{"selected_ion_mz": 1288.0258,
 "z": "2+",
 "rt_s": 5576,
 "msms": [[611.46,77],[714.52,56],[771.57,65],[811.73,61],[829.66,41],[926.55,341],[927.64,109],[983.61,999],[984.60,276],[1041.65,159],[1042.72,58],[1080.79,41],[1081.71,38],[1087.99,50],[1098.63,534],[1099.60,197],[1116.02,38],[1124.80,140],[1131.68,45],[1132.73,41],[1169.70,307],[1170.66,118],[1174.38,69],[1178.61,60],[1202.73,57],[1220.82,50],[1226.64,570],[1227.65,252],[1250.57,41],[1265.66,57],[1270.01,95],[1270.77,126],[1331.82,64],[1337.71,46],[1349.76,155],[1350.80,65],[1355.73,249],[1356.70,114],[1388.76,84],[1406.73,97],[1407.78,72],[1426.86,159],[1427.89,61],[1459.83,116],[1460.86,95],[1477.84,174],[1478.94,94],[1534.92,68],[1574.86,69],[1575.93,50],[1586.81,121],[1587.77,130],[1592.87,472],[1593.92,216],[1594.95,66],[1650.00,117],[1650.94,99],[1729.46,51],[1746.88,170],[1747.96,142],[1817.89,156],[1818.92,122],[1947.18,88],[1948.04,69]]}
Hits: {"EVVSLTEAC(+57.02)C(+57.02)AEGADPD(+57.02)C(+57.02)YDTR": 0.35, "EVVSLTEAC(+57.02)C(+57.02)AEGADPDC(+57.02)YD(+57.02)TR": 0.35}
Precursor neutral mass: 2574.037 Da
What each peak is (first sequence):
714.52 → y5+
983.61 → y7+ +PD(+57.02)
1098.63 → y8+ +D
1169.70 → y9+ +A
1226.64 → y10+ +G
1355.73 → y11+ +E
1426.86 → y12+ +A
1586.81 → y13+ +C(+57.02)
1746.88 → y14+ +C(+57.02)
1817.89 → y15+ +A
1124.80 → y19++
1174.38 → y20++ +V
829.66 → b8+
1220.82 → b11+ +C(+57.02)C(+57.02)A
1349.76 → b12+ +E
1406.73 → b13+ +G
1477.84 → b14+ +A
1592.87 → b15+ +D
1337.71 → y11-H2O+
611.46 → b6-H2O+
811.73 → b8-H2O+
1131.68 → b10-H2O+
1202.73 → b11-H2O+
1331.82 → b12-H2O+
1388.76 → b13-H2O+
1459.83 → b14-H2O+
1574.86 → b15-H2O+
984.60 → y7+ iso1
1099.60 → y8+ iso1
1170.66 → y9+ iso1
1227.65 → y10+ iso1
1350.80 → b12+ iso1
1356.70 → y11+ iso1
1407.78 → b13+ iso1
1427.89 → y12+ iso1
1460.86 → b14-H2O+ iso1
1478.94 → b14+ iso1
1575.93 → b15-H2O+ iso1
1587.77 → y13+ iso1
1593.92 → b15+ iso1
1747.96 → y14+ iso1
1818.92 → y15+ iso1

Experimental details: Source organism: Homo sapiens. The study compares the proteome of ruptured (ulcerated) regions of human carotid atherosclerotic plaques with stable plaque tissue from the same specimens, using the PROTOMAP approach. The sample was digested using trypsin. Precursors were fragmented using CID. Fragment m/z values are accurate only to about 0.5.